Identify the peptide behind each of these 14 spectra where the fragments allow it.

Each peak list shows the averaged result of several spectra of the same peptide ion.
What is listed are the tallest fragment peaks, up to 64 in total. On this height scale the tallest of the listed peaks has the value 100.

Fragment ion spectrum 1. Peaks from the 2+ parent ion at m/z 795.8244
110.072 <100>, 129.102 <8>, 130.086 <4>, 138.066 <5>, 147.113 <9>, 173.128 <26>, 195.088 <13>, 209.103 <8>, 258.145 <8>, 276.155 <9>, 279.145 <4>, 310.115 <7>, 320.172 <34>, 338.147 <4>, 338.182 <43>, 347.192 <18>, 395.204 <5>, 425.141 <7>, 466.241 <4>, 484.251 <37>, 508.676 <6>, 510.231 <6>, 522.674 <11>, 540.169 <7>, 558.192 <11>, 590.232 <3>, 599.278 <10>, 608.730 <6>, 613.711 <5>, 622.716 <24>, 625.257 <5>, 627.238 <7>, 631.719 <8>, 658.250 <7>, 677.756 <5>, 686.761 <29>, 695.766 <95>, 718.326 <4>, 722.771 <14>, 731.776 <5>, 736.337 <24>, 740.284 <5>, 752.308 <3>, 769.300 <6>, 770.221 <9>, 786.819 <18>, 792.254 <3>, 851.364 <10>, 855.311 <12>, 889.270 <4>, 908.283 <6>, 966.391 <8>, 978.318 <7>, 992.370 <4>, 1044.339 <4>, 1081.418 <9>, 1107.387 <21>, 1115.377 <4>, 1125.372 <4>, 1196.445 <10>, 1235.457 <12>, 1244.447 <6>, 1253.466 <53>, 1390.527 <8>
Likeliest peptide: SIHGDDDDHDHAEK
How sure: 99%
Bond coverage: 13 of 13
Protein match: High-affinity zinc uptake system protein ZnuA (znuA, P39172)
Location: 117-130
Residues whose order the peaks leave open: none
Identified fragments: 110.072 imm H; 695.766 y12^2; 1253.466 y11; 338.182 b3; 484.251 y4; 320.172 b3-H2O; 686.761 y12-H2O^2; 173.128 a2; 736.337 y6; 1107.387 b10; 347.192 y3; 786.819 parent-H2O^2; 722.771 b13^2; 195.088 internal HG; 1235.457 y11-H2O; 855.311 b8; 851.364 y7; 599.278 y5; 1196.445 y10; 147.113 y1; 1081.418 y9; 276.155 y2; 1390.527 y12; 209.103 internal HA; 258.145 y2-H2O; 966.391 y8; 129.102 y1-H2O; 310.115 internal HGD; 658.250 b12^2; 425.141 internal HGDD; 627.238 y11^2; 1244.447 b11; 510.231 b5; 740.284 b7; 395.204 b4; 625.257 b6; 466.241 y4-H2O; 718.326 y6-H2O; 338.147 internal HAE; 992.370 b9; 130.086 y1-NH3; 752.308 y13^2

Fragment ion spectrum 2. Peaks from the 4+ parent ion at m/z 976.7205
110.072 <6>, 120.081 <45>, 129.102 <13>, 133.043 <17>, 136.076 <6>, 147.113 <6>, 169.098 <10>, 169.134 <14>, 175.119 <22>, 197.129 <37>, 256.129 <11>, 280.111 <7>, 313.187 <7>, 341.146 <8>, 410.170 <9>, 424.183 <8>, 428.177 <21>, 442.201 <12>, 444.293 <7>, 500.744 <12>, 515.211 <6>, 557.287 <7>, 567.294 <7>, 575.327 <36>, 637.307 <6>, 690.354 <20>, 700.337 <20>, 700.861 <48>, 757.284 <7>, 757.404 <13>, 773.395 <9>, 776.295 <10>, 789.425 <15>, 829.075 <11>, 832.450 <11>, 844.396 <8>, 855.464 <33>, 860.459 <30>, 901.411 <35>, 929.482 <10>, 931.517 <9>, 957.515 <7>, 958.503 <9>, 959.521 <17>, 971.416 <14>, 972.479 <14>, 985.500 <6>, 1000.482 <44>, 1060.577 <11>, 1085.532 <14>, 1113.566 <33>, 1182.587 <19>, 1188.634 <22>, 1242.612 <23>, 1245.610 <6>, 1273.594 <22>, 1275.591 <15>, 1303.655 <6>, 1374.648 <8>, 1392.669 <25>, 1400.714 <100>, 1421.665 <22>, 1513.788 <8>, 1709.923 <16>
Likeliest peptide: RVGANSDGSGVLC[+57.0215]FPASGDSMEPVIPDGATVAVDTGNKR
How sure: 99%
Bond coverage: 20 of 38
Residues whose order the peaks leave open: R1-D7, G8-S9, P15-S20, M21-E22, P23-V24, G28-A29, T35-K38
Identified fragments: 1400.714 y14; 700.861 y14^2; 120.081 b2-NH3^2; 1000.482 b11; 197.129 internal PV; 575.327 y5; 901.411 b10; 855.464 y17^2; 1113.566 b12; 860.459 y8; 1242.612 y25^2; 1188.634 y12; 175.119 y1; 1273.594 b13; 428.177 internal PASGD; 700.337 b7; 690.354 y6; 959.521 y9; 133.043 imm C(cam); 1709.923 y17; 789.425 y7; 972.479 a11; 169.134 internal PV-CO; 757.404 y15^2; 500.744 b11^2; 442.201 b10-H2O^2; 1060.577 y10; 256.129 internal PAS; 169.098 internal PA; 1513.788 y15; 844.396 b9; 341.146 internal PDGA; 567.294 b6-H2O; 557.287 b12^2; 1245.610 a13; 515.211 internal PASGDS; 637.307 b13^2; 985.500 y19^2; 1303.655 y13

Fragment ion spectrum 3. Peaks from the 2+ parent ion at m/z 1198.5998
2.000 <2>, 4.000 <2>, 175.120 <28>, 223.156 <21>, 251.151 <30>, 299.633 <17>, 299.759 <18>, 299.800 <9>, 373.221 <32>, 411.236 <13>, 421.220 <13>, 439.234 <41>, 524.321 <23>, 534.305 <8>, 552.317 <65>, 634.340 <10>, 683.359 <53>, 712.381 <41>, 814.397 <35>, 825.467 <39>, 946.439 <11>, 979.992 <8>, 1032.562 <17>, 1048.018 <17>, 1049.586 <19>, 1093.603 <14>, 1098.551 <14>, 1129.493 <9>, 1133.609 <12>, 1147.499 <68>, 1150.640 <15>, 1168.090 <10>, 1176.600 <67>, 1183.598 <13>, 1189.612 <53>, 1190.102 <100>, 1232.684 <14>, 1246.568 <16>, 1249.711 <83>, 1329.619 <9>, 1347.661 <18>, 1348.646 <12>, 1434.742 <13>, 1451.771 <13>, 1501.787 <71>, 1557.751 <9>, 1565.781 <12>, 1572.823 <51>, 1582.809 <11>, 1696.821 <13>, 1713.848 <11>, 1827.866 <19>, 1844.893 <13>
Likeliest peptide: SLTHLMMMSDVTPIYFRPTR
How sure: 99%
Bond coverage: 13 of 19
Protein match: Inducible lysine decarboxylase (cadA, P0A9H3)
Location: 247-266
Residues whose order the peaks leave open: S1-L2, S9-D10, P13-I14, Y15-R17, P18-T19
Identified fragments: 1249.711 y10; 1147.499 b10; 552.317 b5; 683.359 b6; 439.234 b4; 814.397 b7; 373.221 y3; 251.151 internal HL; 175.120 y1; 524.321 a5; 223.156 internal HL-CO; 1827.866 y15-NH3; 1049.586 y8; 1032.562 y8-NH3; 1048.018 y17^2; 1246.568 b11; 1150.640 y9; 1098.551 y18^2; 1232.684 y10-NH3; 1434.742 y12-NH3; 1451.771 y12; 411.236 a4; 421.220 b4-H2O; 1844.893 y15; 1696.821 y14-NH3; 1565.781 y13-NH3; 1133.609 y9-NH3; 1582.809 y13; 1713.848 y14; 1557.751 b14; 1129.493 b10-H2O; 534.305 b5-H2O

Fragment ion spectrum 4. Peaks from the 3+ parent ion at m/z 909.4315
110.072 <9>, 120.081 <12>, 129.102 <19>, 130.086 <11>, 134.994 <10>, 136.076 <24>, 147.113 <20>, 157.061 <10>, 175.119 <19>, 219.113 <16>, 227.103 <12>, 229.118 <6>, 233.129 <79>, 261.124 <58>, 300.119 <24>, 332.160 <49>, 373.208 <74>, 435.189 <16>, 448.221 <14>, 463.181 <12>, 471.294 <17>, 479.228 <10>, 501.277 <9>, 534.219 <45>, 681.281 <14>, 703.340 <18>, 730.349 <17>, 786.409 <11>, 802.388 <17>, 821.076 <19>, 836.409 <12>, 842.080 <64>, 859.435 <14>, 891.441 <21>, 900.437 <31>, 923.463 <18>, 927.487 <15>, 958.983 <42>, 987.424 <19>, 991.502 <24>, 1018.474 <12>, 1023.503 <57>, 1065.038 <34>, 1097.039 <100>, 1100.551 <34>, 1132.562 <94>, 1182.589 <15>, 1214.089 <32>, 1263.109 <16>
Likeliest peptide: SDPYAFEAQM[+15.9949]RPETASLIC[+57.0215]GLPEK
How sure: 90%
Bond coverage: 11 of 23
Protein match: 1,4-alpha-glucan branching enzyme GlgB (glgB, P07762)
Location: 203-226
Residues whose order the peaks leave open: S1-D2, M10-I18, C19-L21, P22-E23
Identified fragments: 1097.039 y19^2; 1132.562 y20^2; 233.129 internal PY-CO; 373.208 y3; 842.080 y22^3; 261.124 internal PY; 1023.503 y18^2; 332.160 internal PYA; 534.219 b5; 958.983 y17^2; 1100.551 y20-CH4SO^2; 1065.038 y19-CH4SO^2; 1214.089 y21^2; 300.119 b3; 136.076 imm Y; 991.502 y18-CH4SO^2; 147.113 y1; 129.102 y1-H2O; 923.463 y16^2; 703.340 y6; 219.113 internal AF; 435.189 a4; 681.281 b6; 859.435 y15^2; 463.181 b4; 120.081 imm F; 227.103 internal PE; 130.086 y1-NH3; 479.228 internal PYAF

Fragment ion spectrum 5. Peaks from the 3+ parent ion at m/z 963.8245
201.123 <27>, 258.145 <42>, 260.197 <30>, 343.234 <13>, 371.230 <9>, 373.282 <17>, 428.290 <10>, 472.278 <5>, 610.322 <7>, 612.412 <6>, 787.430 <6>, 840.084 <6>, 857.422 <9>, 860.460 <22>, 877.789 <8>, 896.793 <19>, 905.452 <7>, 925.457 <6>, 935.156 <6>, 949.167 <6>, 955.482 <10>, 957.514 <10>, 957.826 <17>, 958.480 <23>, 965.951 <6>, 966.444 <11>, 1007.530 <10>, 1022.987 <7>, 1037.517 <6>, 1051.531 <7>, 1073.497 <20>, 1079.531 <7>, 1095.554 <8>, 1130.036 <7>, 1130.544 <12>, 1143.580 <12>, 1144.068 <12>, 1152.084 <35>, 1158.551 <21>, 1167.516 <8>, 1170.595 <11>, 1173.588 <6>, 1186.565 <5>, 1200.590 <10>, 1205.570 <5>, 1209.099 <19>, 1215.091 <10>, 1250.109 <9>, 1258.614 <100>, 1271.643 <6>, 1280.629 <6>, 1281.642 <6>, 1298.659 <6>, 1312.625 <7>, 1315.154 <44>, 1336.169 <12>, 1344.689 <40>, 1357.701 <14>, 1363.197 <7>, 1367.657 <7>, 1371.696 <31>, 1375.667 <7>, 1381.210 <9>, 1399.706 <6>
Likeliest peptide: SLGITN[+0.9840]PEEIDRYSLRQEANNDILK
How sure: 90%
Bond coverage: 9 of 24
Protein match: UPF0325 protein YaeH (yaeH, P62768)
Location: 7-31
Residues whose order the peaks leave open: S1-L2, P7-D11, R12-E18, A19-D22, L24-K25
Identified fragments: 258.145 b3; 1152.084 y19^2; 260.197 y2; 201.123 b2; 860.460 y14^2; 373.282 y3; 957.826 parent-H2O^3; 343.234 a4; 1143.580 y19-NH3^2; 1144.068 y19-NH3^2 isotope; 1336.169 y23-H2O^2; 371.230 b4; 787.430 y7; 1037.517 b10-H2O; 472.278 b5

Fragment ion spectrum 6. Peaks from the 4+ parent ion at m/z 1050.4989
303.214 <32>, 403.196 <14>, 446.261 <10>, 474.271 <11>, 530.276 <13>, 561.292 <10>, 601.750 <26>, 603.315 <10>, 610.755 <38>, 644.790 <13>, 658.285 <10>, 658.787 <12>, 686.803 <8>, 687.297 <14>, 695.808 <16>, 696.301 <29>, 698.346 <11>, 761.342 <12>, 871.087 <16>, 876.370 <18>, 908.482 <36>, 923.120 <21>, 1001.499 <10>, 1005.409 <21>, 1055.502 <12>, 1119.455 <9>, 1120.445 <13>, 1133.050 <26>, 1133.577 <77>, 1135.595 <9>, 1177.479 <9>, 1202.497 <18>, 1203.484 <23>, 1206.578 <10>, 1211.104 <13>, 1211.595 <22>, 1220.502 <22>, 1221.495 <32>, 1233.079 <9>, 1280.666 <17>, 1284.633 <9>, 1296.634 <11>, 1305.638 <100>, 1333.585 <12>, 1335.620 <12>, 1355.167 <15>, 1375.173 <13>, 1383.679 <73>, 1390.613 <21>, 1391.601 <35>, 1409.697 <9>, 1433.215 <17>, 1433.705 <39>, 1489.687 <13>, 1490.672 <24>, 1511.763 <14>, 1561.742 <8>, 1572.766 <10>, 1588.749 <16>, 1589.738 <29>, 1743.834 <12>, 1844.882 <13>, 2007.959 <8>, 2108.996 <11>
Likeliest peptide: RMIEAC[+57.0215]DEN[+0.9840]TIGVVPTFGVTYTGNYEFPQPLHDALDK
How sure: 99%
Bond coverage: 24 of 36
Residues whose order the peaks leave open: R1-E4, A5-C6, P15-T16, G18-V19, G23-N24, P28-Q29, P30-L31, A34-K37
Identified fragments: 1305.638 y23^2; 1133.577 y10; 1433.705 y26^2 isotope; 908.482 y8; 1391.601 b12; 1221.495 b10; 696.301 b12^2; 1589.738 b14; 1133.050 y20^2; 1490.672 b13; 1203.484 b10-H2O; 1005.409 b8; 876.370 b7; 1433.215 y26^2; 1280.666 y11; 1355.167 y24^2; 687.297 b12-H2O^2; 403.196 internal PTFG; 1120.445 b9; 530.276 b4; 1844.882 y16; 761.342 b6; 658.787 b11-H2O^2; 1743.834 y15; 1296.634 y23-H2O^2; 2108.996 y18; 698.346 y6; 1206.578 y21^2; 561.292 y5; 603.315 internal PTFGVT; 1572.766 y13; 446.261 y4; 1409.697 y12; 1561.742 a14; 2007.959 y17

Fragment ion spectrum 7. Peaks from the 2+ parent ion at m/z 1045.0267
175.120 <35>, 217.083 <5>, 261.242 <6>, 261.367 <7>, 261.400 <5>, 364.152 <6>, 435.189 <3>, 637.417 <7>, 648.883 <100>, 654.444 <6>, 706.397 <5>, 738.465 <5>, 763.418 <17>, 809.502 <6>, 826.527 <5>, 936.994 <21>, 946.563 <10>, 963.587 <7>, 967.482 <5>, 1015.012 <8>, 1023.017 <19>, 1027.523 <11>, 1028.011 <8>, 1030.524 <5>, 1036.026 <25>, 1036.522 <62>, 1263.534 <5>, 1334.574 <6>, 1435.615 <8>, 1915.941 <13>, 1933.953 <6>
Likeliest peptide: SEFAENDAYVHATPLIRR
How sure: 99%
Bond coverage: 11 of 17
Protein match: Dihydrolipoyllysine-residue acetyltransferase component of pyruvate dehydrogenase complex (aceF, P06959)
Location: 318-335
Residues whose order the peaks leave open: S1-E2, A8-V10, P14-R17
Identified fragments: 648.883 y11^2; 1036.522 parent-NH3^2; 175.120 y1; 1036.026 parent-H2O^2; 936.994 y16^2; 763.418 y13^2; 946.563 y8-NH3; 1435.615 b13; 963.587 y8; 637.417 y5-NH3; 654.444 y5; 809.502 y7-NH3; 1334.574 b12; 364.152 b3; 1263.534 b11; 826.527 y7; 706.397 y12^2; 217.083 b2; 738.465 y6-NH3; 435.189 b4

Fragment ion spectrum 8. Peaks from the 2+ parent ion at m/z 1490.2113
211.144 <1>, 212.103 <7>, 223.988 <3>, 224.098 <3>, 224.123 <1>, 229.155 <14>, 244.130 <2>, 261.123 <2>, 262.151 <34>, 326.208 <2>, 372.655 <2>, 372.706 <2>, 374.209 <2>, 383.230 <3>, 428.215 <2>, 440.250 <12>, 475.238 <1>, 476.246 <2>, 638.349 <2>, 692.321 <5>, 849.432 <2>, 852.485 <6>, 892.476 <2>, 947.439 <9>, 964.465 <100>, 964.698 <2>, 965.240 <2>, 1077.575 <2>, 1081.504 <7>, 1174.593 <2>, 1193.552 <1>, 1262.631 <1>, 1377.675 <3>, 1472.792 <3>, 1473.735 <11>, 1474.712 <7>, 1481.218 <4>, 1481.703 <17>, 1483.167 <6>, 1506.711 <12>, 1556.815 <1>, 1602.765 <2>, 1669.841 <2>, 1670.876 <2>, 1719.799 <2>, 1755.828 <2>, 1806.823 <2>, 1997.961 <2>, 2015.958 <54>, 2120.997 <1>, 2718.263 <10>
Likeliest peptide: RGFNNFIDPISPDELAGLAMESEVDSR
How sure: 90%
Bond coverage: 10 of 26
Protein match: Ribosomal protein uL16 3-hydroxylase (roxA, P27431)
Location: 26-52
Residues whose order the peaks leave open: R1-N4, N5-I7, P9-I10, S11-D13, L15-A16, G17-E21, S22-E23, V24-D25, S26-R27
Identified fragments: 964.465 b8; 2015.958 y19; 262.151 y2; 1481.703 parent-NH3^2; 1506.711 y14; 1473.735 b13; 2718.263 b25; 947.439 b8-NH3; 692.321 y6; 1481.218 parent-H2O^2; 1377.675 y13; 1997.961 y19-H2O; 476.246 y4; 1602.765 b14; 1174.593 b10; 849.432 b7; 1193.552 y11; 211.144 internal PI; 475.238 b4

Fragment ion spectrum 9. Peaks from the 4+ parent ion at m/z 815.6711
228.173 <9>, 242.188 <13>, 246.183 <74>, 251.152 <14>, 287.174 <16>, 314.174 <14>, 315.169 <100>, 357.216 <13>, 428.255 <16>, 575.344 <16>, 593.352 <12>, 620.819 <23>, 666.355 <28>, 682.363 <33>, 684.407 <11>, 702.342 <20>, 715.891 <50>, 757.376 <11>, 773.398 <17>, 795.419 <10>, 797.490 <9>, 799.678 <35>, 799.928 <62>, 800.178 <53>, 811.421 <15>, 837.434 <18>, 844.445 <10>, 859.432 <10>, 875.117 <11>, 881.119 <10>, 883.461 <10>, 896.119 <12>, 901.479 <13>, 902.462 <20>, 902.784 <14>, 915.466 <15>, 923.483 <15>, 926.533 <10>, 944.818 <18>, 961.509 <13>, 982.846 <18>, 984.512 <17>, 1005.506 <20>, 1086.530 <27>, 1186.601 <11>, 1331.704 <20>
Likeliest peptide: SNIIKQLEQEQM[+15.9949]KQDVPSFRPGDTVEVK
How sure: 90%
Bond coverage: 13 of 27
Protein match: Large ribosomal subunit protein bL19 (rplS, P0A7K6)
Location: 2-29
Residues whose order the peaks leave open: S1-I3, K5-Q6, Q9-M12, P17-R20, P21-D23, T24-E26, V27-K28
Identified fragments: 315.169 b3; 246.183 y2; 799.928 parent-CH4SO^4 isotope; 800.178 parent-CH4SO^4 2nd isotope; 715.891 y13^2; 799.678 parent-CH4SO^4; 666.355 y12^2; 1331.704 y12; 1005.506 b26^3; 837.434 y15^2; 944.818 y24^3; 773.398 y14^2; 428.255 b4; 287.174 a3; 575.344 y5; 811.421 parent-NH3^4; 915.466 b15^2; 242.188 internal IK; 357.216 y3-H2O; 901.479 y16^2; 684.407 b6; 844.445 y8; 926.533 b8; 859.432 y22^3; 228.173 y2-H2O; 797.490 b7

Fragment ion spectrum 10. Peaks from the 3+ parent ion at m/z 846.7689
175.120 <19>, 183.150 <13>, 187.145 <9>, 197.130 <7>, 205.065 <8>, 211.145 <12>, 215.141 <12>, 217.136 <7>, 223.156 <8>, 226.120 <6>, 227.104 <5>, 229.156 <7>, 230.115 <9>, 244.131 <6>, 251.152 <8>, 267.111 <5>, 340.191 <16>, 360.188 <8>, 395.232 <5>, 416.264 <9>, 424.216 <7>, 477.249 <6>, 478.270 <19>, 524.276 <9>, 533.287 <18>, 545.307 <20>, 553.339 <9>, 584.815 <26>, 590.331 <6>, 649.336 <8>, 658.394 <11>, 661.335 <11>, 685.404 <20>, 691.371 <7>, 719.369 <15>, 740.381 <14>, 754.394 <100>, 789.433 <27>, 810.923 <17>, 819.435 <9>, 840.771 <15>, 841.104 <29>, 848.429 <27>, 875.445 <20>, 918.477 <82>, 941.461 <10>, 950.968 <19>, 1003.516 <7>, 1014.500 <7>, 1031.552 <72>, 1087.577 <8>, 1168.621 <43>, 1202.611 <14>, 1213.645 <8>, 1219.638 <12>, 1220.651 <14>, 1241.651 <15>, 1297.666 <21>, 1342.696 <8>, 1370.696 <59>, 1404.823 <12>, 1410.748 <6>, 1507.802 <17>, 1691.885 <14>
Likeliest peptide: RYVNWQPSPLEHIEMLEQLR
How sure: 99%
Bond coverage: 13 of 19
Protein match: 3-deoxy-manno-octulosonate cytidylyltransferase (kdsB, P04951)
Location: 194-213
Residues whose order the peaks leave open: R1-Y2, V3-N4, P7-P9, H12-I13, Q18-L19
Identified fragments: 918.477 y7; 1370.696 b11; 1168.621 y9; 841.104 parent-NH3^3; 789.433 y6; 584.815 y9^2; 1297.666 y10; 545.307 y4; 875.445 b14^2; 175.120 y1; 533.287 b4; 810.923 b13^2; 340.191 internal PLE; 1241.651 b10; 840.771 parent-H2O^3; 719.369 b5; 740.381 y18^3; 1691.885 y14; 183.150 internal PL-CO; 211.145 internal PL; 658.394 y5; 661.335 internal PSPLEH; 416.264 y3; 524.276 internal PSPLE; 360.188 b5^2; 251.152 internal HI; 1342.696 a11; 1213.645 a10; 649.336 y10^2; 223.156 internal HI-CO; 1003.516 y16^2; 424.216 b6^2; 691.371 a5; 1410.748 y11; 590.331 internal PLEHI; 226.120 internal QP; 477.249 internal PLEH; 267.111 internal EH; 395.232 internal PSPL

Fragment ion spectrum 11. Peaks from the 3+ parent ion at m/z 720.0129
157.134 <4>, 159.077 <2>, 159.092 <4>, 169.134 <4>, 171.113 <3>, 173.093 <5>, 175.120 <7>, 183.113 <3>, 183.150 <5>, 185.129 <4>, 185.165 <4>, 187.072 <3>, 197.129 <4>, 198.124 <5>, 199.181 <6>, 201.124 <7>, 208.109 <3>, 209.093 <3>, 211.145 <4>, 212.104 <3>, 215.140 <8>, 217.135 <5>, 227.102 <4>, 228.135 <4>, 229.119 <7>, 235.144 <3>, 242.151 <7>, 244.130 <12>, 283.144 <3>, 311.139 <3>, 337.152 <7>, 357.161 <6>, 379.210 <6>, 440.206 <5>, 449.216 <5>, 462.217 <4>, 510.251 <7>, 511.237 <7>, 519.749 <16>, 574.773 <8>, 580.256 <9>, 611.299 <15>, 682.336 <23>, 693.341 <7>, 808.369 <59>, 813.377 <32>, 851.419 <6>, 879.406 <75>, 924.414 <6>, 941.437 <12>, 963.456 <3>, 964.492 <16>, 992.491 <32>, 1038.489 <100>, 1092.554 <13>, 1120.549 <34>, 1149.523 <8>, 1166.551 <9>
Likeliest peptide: RYEMLDAIQPQMATMFRG
How sure: 99%
Bond coverage: 13 of 17
Protein match: Uncharacterized protein YbjX (ybjX, P75829)
Location: 313-330
Residues whose order the peaks leave open: R1-E3, F16-G18
Identified fragments: 1038.489 y9; 879.406 b7; 808.369 b6; 1120.549 b9; 813.377 y7; 992.491 b8; 682.336 y6; 964.492 a8; 519.749 y9^2; 611.299 y5; 1092.554 a9; 941.437 y8; 1166.551 y10; 580.256 b4; 574.773 y10-H2O^2; 1149.523 y10-NH3; 511.237 y9-NH3^2; 242.151 internal IQ; 201.124 internal LD-CO; 229.119 internal LD; 510.251 y4; 693.341 b5; 924.414 y8-NH3; 851.419 a7; 357.161 internal PQM; 379.210 y3; 449.216 b3; 173.093 internal AT; 440.206 b7^2; 157.134 internal AI-CO; 185.129 internal AI; 462.217 y8-H2O^2; 187.072 internal DA; 159.077 internal DA-CO

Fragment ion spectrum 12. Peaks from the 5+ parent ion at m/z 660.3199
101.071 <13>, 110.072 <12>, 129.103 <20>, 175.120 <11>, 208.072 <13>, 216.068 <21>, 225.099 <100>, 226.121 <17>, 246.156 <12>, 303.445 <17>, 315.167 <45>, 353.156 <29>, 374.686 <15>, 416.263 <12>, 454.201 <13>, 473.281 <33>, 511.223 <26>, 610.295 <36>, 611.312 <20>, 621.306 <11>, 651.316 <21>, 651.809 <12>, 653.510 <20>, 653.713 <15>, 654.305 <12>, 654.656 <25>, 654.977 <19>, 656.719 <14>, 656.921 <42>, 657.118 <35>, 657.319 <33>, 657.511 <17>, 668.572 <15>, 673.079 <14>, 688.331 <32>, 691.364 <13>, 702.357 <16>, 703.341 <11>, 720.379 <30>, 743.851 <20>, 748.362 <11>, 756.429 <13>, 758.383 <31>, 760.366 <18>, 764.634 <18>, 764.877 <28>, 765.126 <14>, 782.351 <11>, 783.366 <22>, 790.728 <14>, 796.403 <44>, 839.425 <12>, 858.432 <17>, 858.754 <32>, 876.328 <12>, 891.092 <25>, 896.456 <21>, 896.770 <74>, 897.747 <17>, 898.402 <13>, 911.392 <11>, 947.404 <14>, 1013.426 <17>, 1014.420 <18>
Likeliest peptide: SHQTGVN[+0.9840]GENNSVRLSIQGGHLGHDNN[+0.9840]GGIAR
How sure: 85%
Not ruled out: SHQTGVN[+0.9840]GENNSVRLSIQGGHLGHDN[+0.9840]NGGIAR, 10%
The peaks do not settle the modification site.
Bond coverage: 17 of 31
Protein match: Antigen 43 (flu, P39180)
Location: 732-763
Residues whose order the peaks leave open: S1-H2, V13-Q18, G19-D25, N26-N27, G29-I30
Identified fragments under the best match: 225.099 b2; 896.770 y26^3; 796.403 y23^3; 656.921 parent-NH3^5; 610.295 b6; 657.118 parent-NH3^5 isotope; 473.281 y5; 657.319 parent-NH3^5 2nd isotope; 688.331 y14^2; 858.754 y25^3 isotope; 758.383 y22^3; 720.379 y21^3; 353.156 b3; 511.223 b5; 651.316 y13-NH3^2; 743.851 y15-NH3^2; 657.511 parent-NH3^5 3rd isotope; 858.432 y25^3; 702.357 y7; 656.719 parent-H2O^5; 691.364 y20^3; 454.201 b4; 101.071 imm Q; 246.156 y2; 839.425 y24^3; 416.263 y4; 651.809 y13-NH3^2 isotope; 110.072 imm H; 175.120 y1; 911.392 b9; 782.351 b8

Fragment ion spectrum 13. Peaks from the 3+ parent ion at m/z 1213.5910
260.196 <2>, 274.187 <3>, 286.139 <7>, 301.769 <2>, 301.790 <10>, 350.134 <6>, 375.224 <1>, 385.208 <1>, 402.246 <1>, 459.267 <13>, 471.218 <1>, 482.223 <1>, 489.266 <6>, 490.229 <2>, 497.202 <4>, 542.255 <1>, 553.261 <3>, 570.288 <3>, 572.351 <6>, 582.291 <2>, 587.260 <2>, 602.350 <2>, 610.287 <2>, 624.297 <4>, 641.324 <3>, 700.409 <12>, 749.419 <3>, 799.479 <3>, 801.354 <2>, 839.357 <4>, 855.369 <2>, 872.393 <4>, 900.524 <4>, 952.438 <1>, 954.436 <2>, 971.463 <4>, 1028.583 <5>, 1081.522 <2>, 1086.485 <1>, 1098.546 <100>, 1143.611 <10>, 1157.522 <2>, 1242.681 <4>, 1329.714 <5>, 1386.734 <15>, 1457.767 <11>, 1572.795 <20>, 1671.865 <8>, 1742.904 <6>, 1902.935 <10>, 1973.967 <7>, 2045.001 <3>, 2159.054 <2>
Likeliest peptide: SGGRGQYGHVVIDMYPLEPGSN[+0.9840]PKGYEFINDIK
How sure: 60%
Identified fragments: 1098.546 b11; 489.266 y4; 350.134 internal GYE; 497.202 internal GYEF; 971.463 b18-H2O^2; 553.261 internal YEFI; 749.419 y6; 260.196 y2; 490.229 internal FIND; 602.350 y5; 1081.522 b11-NH3; 582.291 internal PGSN[+0.9840]PK; 375.224 y3

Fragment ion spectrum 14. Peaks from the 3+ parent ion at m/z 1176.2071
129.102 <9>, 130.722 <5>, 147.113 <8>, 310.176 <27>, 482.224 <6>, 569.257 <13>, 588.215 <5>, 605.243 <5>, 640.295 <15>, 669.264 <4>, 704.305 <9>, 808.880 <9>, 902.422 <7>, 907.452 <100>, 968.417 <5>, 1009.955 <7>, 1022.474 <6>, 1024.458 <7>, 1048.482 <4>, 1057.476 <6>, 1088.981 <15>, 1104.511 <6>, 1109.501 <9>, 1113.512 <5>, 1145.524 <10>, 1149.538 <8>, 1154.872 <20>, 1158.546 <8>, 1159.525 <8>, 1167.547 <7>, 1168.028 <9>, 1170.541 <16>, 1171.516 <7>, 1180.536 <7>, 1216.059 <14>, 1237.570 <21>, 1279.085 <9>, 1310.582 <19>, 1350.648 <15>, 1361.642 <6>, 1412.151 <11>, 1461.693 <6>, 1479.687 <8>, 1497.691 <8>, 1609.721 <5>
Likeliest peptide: SQGNM[+15.9949]AVTYKPLSDSEWHELGASDPGLASGDYK
How sure: 99%
Bond coverage: 21 of 32
Residues whose order the peaks leave open: S1-Q2, G3-A6, L12-D14, S15-W17, P25-L27, G30-D31
Identified fragments: 907.452 y9; 310.176 y2; 1237.570 y13; 1154.872 parent-CH4SO^3; 1310.582 b24^2; 1170.541 parent-NH3^3; 640.295 y6; 1350.648 y14; 1088.981 b19^2; 1216.059 y23^2; 569.257 y5; 1412.151 y26^2; 1145.524 b20^2; 1109.501 y11; 808.880 y16^2; 129.102 y1-H2O; 704.305 b7; 1479.687 y15; 147.113 y1; 1024.458 b18^2; 1167.547 y22^2; 1009.955 y19^2; 1180.536 y12; 482.224 y4; 1104.511 y31^3; 1361.642 y25^2; 1022.474 y10; 1461.693 y27^2; 605.243 b6; 968.417 b9; 588.215 b6-NH3

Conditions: Sample from Escherichia coli. MS2 fragmentation method: HCD.